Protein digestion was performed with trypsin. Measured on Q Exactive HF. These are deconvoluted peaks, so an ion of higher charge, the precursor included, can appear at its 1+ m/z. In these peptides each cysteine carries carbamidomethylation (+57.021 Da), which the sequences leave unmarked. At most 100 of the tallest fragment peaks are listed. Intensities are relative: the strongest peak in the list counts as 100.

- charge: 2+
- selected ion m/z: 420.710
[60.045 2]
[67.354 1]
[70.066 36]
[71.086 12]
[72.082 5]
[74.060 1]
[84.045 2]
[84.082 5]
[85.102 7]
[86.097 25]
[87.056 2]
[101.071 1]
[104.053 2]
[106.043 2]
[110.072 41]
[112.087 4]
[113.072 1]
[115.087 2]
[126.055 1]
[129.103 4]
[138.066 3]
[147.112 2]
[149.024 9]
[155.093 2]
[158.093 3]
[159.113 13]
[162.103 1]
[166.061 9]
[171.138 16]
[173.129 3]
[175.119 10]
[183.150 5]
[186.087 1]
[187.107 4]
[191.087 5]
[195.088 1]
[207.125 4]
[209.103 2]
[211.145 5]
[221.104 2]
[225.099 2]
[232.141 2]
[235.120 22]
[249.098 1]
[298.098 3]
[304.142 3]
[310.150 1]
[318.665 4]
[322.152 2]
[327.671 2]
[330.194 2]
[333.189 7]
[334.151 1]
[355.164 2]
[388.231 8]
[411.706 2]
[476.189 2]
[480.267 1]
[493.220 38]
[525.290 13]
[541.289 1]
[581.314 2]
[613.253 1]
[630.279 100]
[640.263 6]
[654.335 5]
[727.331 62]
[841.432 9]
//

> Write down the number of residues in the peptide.
7 residues in total.

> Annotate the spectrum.
y1+ = 175.119; y2+ = 232.141; y3+ = 333.189; y4+ = 493.220; y5+ = 630.279; y6+ = 727.331; b2+ = 211.145; y1-NH3+ = 158.093; y4-NH3+ = 476.189; y5-NH3+ = 613.253; y6-H2O++ = 355.164; b3-H2O+ = 330.194; a2+ = 183.150; precursor-H2O++ = 411.706; internal PH-CO = 207.125; internal PH = 235.120; internal HC = 298.098; immonium P = 70.066; immonium T = 74.060; immonium L/I = 86.097; immonium H = 110.072; immonium R-NH3 = 112.087

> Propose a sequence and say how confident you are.
IPHCTGR (0.99)